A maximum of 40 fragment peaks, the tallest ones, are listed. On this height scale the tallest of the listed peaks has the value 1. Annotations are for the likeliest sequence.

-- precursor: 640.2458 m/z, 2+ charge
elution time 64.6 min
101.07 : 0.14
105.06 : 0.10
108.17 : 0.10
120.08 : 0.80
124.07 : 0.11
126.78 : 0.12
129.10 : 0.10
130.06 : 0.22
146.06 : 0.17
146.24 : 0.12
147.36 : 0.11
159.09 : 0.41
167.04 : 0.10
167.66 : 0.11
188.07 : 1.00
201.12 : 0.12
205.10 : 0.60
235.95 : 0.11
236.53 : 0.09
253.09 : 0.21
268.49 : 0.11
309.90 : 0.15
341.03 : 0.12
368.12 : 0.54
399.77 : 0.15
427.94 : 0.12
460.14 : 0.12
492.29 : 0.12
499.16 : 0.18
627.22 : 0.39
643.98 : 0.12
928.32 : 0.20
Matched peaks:
205.10,y1 +W
253.09,b2 +DH
368.12,b3 +D
499.16,b4 +M
627.22,b5 +Q
928.32,b7 +WD
101.07,Q immonium
120.08,F immonium
159.09,W immonium
Peptide: DHDMQWDFW
Estimated confidence: 99%
Modifications: none
Calculated monoisotopic mass: 1278.4764 Da
Bonds covered: 6 of 8
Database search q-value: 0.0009
Observed mass: 1278.477 Da
Specificity: one end was not made by the enzyme

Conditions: Protein digestion was performed with trypsin. Fragmentation by HCD; spectra measured on Q Exactive.